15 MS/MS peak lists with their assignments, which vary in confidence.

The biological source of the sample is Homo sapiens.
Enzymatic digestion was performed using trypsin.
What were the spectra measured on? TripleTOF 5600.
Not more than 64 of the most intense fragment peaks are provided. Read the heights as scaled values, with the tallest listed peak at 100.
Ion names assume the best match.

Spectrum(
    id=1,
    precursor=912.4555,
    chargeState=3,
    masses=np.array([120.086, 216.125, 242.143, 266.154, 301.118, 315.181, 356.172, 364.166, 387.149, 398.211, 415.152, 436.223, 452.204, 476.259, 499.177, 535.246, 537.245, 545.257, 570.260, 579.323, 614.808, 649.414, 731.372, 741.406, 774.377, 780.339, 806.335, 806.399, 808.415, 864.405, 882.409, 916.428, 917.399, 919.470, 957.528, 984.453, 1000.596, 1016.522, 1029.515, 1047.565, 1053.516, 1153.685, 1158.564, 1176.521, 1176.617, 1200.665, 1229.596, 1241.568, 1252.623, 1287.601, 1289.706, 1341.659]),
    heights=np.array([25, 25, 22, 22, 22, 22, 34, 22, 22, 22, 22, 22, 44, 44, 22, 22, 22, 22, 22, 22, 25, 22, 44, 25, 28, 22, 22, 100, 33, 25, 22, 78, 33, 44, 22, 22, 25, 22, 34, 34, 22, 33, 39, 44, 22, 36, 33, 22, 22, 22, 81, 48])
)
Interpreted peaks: none
Sequences that fit: unassigned
Observed mass: 2734.345 Da

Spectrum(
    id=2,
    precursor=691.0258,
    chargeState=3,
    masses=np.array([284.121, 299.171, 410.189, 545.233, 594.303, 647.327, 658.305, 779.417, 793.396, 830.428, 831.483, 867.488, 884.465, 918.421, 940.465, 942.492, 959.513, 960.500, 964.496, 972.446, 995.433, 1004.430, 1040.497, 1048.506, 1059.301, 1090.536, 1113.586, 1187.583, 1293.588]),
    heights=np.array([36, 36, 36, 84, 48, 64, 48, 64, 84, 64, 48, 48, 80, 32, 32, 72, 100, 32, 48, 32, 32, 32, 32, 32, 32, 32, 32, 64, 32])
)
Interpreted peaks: 647.327 -> y5 | 959.513 -> y8 +QAL | 1090.536 -> y9 +M | 1187.583 -> y10 +P | 594.303 -> y10 2+ | 942.492 -> y8-NH3 | 964.496 -> b9-NH3 | 545.233 -> int(PEGFN)
Sequences that fit:
1. ILLPEGFNPMQALEELEK, possible
Observed mass: 2070.056 Da

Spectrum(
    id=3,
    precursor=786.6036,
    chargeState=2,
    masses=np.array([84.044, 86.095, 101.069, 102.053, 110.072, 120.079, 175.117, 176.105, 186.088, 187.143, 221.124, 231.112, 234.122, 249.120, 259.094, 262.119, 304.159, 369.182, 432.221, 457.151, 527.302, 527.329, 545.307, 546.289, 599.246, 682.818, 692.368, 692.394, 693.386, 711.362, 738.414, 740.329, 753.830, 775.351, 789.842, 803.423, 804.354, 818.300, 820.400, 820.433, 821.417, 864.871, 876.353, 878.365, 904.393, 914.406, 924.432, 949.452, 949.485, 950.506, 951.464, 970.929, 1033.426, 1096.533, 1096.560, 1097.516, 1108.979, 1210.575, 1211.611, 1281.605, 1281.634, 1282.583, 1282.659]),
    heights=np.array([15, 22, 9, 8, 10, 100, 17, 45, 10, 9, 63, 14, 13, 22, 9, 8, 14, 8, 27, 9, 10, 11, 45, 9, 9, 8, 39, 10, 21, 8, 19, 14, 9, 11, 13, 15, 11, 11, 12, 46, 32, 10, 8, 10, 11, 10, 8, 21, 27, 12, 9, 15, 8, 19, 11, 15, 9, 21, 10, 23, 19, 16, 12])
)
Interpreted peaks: none
Sequences that fit: not identified
Observed mass: 1571.193 Da

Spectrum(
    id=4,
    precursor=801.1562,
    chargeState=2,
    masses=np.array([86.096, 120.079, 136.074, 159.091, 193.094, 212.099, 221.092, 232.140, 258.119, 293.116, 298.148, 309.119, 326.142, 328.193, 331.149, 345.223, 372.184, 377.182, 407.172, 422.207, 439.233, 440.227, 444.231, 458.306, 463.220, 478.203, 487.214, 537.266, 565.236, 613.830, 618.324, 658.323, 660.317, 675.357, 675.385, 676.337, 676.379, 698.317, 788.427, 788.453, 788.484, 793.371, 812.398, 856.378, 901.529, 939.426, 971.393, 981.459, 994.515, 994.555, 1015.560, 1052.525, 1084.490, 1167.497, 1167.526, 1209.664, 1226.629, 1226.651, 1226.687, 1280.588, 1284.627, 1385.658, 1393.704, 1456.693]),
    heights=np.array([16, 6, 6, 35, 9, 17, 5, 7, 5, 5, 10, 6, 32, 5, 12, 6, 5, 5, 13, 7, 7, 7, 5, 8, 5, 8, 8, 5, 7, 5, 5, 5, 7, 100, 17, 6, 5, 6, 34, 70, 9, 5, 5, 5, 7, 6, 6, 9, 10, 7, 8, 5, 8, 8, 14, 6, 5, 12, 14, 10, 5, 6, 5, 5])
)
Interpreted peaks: none
Sequences that fit: unknown
Observed mass: 1600.298 Da

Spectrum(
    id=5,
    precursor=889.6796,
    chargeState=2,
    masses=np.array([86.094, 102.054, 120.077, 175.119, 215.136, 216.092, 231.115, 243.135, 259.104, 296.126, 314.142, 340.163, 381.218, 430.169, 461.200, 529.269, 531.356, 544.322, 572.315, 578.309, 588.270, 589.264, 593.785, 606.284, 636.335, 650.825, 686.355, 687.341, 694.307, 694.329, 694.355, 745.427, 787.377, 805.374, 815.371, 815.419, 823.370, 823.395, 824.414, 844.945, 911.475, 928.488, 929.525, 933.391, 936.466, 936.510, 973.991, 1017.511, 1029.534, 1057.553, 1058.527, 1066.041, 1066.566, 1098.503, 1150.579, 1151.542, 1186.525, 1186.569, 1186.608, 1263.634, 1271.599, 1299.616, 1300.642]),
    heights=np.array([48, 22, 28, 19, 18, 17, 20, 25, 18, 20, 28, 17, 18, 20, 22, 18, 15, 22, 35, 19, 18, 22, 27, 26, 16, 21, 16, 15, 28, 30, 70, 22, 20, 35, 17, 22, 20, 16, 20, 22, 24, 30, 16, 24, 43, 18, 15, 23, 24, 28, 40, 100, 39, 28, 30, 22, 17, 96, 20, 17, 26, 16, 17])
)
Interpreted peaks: none
Sequences that fit: no peptide assigned
Observed mass: 1777.345 Da

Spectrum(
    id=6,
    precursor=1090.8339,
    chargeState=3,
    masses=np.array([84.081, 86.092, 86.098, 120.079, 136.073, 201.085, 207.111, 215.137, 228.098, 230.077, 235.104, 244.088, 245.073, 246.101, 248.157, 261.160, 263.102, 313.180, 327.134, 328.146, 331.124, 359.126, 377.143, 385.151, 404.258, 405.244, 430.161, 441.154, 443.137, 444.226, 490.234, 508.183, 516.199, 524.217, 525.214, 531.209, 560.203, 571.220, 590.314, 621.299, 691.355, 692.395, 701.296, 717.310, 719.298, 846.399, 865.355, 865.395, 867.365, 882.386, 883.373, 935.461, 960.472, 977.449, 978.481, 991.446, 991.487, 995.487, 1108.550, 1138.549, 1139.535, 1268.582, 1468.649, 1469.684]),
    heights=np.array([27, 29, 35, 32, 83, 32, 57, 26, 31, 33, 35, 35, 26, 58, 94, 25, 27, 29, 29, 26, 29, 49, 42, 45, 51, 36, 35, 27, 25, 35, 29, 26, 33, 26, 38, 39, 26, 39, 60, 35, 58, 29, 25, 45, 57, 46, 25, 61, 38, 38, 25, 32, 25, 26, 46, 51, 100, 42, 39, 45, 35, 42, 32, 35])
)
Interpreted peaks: none
Sequences that fit: unknown
Observed mass: 3269.480 Da

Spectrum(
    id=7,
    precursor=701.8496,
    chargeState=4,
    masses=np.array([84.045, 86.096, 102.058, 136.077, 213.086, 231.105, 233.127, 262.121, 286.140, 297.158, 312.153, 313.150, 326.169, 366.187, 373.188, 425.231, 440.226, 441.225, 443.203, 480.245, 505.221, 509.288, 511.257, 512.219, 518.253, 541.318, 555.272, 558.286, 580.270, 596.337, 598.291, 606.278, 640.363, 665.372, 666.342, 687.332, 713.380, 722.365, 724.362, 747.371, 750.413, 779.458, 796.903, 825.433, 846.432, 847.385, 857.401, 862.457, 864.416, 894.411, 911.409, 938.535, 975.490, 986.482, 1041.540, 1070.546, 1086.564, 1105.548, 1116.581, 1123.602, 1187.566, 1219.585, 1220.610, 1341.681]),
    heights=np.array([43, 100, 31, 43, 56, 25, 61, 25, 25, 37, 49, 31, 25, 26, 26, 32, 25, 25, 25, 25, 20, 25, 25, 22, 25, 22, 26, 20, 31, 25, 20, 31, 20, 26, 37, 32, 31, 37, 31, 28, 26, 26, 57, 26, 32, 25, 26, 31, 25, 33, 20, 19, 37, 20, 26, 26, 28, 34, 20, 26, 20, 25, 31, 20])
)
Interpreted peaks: none
Sequences that fit: unknown
Observed mass: 2803.369 Da

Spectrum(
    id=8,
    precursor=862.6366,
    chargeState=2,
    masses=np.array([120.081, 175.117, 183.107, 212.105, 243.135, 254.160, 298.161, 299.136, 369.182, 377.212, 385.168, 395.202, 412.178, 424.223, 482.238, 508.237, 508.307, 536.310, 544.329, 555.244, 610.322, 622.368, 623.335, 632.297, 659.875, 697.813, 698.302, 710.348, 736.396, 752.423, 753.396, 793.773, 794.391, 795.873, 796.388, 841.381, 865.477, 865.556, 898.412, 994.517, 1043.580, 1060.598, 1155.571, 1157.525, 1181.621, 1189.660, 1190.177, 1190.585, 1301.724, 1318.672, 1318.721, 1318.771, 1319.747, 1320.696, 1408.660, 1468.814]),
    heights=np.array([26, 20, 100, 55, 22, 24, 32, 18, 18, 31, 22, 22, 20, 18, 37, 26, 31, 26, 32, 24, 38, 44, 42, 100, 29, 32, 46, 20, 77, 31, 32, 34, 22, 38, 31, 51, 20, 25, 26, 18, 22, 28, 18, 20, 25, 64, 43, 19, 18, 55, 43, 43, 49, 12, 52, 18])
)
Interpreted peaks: none
Sequences that fit: unknown
Observed mass: 1723.259 Da

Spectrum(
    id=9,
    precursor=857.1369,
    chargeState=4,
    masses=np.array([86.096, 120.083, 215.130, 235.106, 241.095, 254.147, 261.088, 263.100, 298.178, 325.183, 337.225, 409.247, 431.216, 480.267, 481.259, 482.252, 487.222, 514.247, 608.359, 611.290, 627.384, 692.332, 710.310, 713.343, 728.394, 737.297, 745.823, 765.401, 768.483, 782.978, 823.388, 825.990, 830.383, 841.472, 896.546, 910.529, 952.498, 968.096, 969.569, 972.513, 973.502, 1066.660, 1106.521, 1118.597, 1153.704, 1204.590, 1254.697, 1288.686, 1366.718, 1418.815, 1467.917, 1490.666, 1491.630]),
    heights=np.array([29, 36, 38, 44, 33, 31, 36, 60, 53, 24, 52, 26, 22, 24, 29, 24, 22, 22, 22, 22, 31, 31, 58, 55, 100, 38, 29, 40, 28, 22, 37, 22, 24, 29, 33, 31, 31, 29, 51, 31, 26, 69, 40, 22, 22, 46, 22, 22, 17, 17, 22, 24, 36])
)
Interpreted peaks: none
Sequences that fit: unknown
Observed mass: 3424.518 Da

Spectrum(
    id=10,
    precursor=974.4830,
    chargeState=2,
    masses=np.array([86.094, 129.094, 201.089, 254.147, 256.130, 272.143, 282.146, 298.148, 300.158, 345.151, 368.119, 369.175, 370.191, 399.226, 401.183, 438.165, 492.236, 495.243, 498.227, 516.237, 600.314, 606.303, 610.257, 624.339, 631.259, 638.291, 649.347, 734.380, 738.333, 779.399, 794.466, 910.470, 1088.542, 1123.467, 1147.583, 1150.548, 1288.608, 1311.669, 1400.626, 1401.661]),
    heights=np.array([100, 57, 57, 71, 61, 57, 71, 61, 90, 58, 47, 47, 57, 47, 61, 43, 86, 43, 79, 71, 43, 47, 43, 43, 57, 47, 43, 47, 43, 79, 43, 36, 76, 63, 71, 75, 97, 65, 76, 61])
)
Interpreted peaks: none
Sequences that fit: none found
Observed mass: 1946.951 Da

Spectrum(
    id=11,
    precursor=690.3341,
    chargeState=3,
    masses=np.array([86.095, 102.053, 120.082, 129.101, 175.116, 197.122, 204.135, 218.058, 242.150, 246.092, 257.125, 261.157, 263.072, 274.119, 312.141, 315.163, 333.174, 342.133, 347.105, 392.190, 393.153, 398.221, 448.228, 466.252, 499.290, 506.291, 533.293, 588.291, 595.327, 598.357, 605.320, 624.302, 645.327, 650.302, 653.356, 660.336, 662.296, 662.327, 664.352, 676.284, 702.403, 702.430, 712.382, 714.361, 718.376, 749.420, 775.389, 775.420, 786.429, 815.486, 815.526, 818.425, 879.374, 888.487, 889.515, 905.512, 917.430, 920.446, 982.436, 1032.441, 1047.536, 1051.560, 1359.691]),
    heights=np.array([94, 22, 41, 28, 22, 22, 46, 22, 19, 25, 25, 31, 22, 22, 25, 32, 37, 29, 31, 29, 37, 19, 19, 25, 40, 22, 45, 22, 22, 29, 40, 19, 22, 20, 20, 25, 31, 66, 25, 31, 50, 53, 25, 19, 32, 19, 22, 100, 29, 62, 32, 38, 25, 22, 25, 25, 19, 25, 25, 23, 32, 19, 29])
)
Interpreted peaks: none
Sequences that fit: no confident match
Observed mass: 2067.980 Da

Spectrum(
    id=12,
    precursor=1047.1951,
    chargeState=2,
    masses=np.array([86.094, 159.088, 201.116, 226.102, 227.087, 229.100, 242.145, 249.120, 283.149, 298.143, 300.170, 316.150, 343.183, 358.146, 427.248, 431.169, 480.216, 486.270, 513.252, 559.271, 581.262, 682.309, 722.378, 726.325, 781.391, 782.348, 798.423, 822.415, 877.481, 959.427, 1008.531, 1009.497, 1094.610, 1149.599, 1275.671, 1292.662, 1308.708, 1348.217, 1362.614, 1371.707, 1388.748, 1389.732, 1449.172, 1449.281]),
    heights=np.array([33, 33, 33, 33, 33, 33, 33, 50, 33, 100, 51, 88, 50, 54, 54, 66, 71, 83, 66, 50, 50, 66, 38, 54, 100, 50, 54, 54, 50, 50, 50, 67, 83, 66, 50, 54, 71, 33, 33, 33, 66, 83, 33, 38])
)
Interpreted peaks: none
Sequences that fit: not identified
Observed mass: 2092.376 Da

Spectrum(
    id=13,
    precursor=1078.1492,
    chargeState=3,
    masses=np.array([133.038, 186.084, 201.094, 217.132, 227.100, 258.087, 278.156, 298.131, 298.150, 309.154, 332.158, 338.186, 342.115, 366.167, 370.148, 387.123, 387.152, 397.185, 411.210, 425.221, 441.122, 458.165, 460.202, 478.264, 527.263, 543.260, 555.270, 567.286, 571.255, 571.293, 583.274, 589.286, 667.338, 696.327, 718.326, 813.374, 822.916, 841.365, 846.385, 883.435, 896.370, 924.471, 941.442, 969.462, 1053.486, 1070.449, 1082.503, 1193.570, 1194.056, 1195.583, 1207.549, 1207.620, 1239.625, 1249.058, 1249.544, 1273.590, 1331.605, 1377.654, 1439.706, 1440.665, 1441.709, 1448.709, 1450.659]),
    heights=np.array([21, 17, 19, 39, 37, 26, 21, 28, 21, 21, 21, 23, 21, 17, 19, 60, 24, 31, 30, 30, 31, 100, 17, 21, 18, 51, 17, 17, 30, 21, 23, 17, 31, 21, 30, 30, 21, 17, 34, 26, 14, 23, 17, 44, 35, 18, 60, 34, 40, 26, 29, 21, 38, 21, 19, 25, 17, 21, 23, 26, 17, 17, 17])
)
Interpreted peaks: none
Sequences that fit: not identified
Observed mass: 3231.426 Da

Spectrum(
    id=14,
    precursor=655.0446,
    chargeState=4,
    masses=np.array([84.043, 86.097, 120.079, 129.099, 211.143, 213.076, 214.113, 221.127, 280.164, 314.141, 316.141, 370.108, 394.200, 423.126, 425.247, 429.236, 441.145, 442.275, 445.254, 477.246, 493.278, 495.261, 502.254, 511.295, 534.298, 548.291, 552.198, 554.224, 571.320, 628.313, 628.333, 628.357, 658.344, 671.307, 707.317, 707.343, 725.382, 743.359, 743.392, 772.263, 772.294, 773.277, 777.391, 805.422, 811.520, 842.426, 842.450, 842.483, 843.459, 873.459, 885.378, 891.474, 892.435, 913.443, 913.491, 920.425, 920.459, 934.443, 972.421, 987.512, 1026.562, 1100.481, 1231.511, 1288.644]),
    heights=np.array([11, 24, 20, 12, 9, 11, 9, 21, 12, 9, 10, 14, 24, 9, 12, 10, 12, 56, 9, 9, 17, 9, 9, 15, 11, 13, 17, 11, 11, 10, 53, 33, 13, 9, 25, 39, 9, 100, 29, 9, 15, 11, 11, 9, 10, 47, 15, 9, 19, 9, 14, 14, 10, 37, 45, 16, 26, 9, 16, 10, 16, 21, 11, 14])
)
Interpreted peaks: 552.198 -> y4 | 772.294 -> y6 +GY | 885.378 -> y7 +L | 972.421 -> y8 +S | 1100.481 -> y9 +Q | 1231.511 -> y10 +M | 429.236 -> b4 | 86.097 -> Imm-L/I | 120.079 -> Imm-F
Sequences that fit:
1. LSEVFEQEIDPVMQSLGYC(cam)C(cam)GR, probable
Formula: C111H173N29O38S3
Matched intensity: 13%
Protein match: Histone acetyltransferase p300 (EP300, Q09472)
Location: 1145-1166
Observed mass: 2616.149 Da

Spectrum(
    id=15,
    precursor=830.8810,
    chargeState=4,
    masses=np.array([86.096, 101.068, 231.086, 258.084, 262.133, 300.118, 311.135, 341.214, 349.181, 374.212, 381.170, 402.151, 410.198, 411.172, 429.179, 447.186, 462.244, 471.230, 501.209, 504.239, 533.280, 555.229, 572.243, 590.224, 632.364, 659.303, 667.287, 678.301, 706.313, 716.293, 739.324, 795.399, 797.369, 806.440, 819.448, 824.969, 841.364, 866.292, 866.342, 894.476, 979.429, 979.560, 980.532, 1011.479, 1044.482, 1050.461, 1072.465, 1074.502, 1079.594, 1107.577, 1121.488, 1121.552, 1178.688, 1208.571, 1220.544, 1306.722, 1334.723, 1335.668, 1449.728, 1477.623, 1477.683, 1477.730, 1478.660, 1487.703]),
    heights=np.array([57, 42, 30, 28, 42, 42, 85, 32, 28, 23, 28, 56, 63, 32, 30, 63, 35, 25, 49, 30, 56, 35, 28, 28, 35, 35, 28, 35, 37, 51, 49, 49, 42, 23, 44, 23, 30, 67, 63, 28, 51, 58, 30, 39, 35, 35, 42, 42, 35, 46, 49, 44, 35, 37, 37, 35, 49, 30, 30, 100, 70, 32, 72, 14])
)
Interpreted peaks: 504.239 -> y4 | 706.313 -> y6 +SD | 866.342 -> y7 +C(cam) | 979.429 -> y8 +L | 1050.461 -> y9 +A | 1121.488 -> y10 +A | 1220.544 -> y11 +V | 1477.623 -> y13 +PC(cam) | 739.324 -> y13 2+ | 402.151 -> b3 +(ac)-AQC(cam) | 501.209 -> b4 +V | 716.293 -> b6 +QS | 1072.465 -> b9 +VQE | 797.369 -> b7-H2O | 1044.482 -> a9 | 300.118 -> int(PDS) | 447.186 -> int(PDSF) | 86.096 -> Imm-L/I
Sequences that fit:
1. (ac)-AQC(cam)VQSVQELIPDSFVPC(cam)VAALC(cam)SDEAER, probable
Formula: C139H222N38O50S3
Matched intensity: 33%
Protein match: Trafficking protein particle complex subunit 8 (TRAPPC8, Q9Y2L5)
Location: 2-30
Observed mass: 3319.495 Da